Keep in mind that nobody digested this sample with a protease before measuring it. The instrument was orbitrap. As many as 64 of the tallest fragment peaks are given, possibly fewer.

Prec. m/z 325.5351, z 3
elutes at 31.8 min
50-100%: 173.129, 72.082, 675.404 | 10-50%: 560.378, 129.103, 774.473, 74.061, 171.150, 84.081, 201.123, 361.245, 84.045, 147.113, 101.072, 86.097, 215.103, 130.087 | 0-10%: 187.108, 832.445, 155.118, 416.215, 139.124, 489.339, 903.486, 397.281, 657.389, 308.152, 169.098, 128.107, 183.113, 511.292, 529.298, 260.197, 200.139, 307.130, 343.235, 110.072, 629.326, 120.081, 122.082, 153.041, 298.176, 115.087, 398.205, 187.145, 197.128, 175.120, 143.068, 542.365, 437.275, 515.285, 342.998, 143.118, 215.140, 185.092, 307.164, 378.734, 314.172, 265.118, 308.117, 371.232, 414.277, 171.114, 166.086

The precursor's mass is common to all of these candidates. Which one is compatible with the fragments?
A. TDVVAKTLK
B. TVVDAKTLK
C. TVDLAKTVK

TVVDAKTLK (B).

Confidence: 99%
Fragment ions: 72.08 -> Imm-V, 74.06 -> y1++, 84.08 -> Imm-K-NH3, 86.10 -> Imm-L/I, 129.10 -> y1-H2O, 130.09 -> y1-NH3, 147.11 -> y1, 173.13 -> a2, 183.11 -> b2-H2O, 187.11 -> internal VD-CO, 187.15 -> internal TL-CO, 197.13 -> internal TL-H2O, 200.14 -> internal AK, 201.12 -> b2, 215.10 -> internal VD, 215.14 -> internal TL, 260.20 -> y2, 314.17 -> internal VVD, 343.24 -> y3-H2O, 361.25 -> y3, 378.73 -> y7-H2O++, 416.22 -> internal DAKT, 437.28 -> y8++, 489.34 -> y4, 542.37 -> y5-H2O, 560.38 -> y5, 657.39 -> y6-H2O, 675.40 -> y6, 774.47 -> y7